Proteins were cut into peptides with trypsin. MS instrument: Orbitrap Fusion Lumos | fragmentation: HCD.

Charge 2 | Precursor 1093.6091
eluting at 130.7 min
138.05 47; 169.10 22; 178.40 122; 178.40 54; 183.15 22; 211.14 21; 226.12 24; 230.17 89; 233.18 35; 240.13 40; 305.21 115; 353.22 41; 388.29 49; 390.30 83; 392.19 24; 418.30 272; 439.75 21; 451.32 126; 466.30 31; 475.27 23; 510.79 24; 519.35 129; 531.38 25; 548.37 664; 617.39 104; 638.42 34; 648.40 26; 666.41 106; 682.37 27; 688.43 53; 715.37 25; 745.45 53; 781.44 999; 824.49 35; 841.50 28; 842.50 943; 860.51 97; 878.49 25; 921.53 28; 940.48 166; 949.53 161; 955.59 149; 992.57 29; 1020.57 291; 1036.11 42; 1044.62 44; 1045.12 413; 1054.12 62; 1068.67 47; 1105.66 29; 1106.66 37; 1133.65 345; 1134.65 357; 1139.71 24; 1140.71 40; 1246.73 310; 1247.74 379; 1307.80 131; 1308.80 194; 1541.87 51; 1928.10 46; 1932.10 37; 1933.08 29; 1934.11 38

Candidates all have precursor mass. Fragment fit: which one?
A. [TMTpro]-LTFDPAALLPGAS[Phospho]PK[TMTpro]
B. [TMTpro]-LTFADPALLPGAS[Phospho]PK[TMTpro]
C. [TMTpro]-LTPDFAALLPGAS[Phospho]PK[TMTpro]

It's A: [TMTpro]-LTFDPAALLPGAS[Phospho]PK[TMTpro]. Series b and y, matched ions: 13 for A, 11 for B and 11 for C.

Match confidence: 99%
Assigned peaks: 169.10 = int PA, 183.15 = int LP-CO, 211.14 = int LP, 226.12 = int PGA, 240.13 = int PAA, 305.21 = cleaved tag, 353.22 = int PAAL, 390.30 = a1, 418.30 = b1, 451.32 = y1, 466.30 = int PAALL, 519.35 = b2, 548.37 = y2, 617.39 = y3-H3PO4, 638.42 = a3, 648.40 = b3-H2O, 666.41 = b3, 688.43 = y4-H3PO4, 715.37 = y3, 745.45 = y5-H3PO4, 781.44 = b4, 842.50 = y6-H3PO4, 878.49 = b5, 921.53 = a6, 940.48 = y6, 949.53 = b6, 955.59 = y7-H3PO4, 992.57 = a7, 1020.57 = b7, 1044.62 = precursor-H3PO4²⁺, 1068.67 = y8-H3PO4, 1105.66 = a8, 1106.66 = a8+i, 1133.65 = b8, 1134.65 = b8+i, 1139.71 = y9-H3PO4, 1246.73 = b9, 1247.74 = b9+i, 1307.80 = y11-H3PO4, 1308.80 = y11-H3PO4+i